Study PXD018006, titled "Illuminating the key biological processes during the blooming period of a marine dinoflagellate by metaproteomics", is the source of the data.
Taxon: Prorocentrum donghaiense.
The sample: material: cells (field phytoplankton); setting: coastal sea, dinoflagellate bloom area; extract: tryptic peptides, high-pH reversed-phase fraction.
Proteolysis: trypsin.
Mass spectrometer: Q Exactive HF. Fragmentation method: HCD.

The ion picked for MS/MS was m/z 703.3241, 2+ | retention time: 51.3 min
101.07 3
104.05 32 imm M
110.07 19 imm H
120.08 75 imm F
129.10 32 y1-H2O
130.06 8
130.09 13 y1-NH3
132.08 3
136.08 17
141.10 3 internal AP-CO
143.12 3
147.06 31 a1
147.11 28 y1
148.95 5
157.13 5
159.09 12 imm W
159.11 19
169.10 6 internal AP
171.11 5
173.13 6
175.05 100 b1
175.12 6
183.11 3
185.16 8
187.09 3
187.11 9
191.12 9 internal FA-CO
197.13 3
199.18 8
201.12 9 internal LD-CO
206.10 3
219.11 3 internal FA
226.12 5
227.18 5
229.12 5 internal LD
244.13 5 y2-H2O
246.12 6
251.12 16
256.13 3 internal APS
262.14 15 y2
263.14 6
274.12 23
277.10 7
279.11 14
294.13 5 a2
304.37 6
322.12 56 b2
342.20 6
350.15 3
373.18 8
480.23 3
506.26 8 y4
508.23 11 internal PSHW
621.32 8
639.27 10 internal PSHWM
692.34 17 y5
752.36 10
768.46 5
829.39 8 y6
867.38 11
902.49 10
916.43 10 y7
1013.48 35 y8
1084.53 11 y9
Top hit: [Carbamyl]-MFAPSHWMLDK
Confidence: highly likely
Mods: carbamylation on the N-terminus
Chemical formula: C64H92N16O16S2
Calculated mass: 1404.6319 Da
Share of listed intensity explained: 68%
Protein match: 40S ribosomal protein S4 (PCOR1329_LOCUS21485, A0ABN9RRE6)
Location: 12-22
Measured neutral mass: 1404.634 Da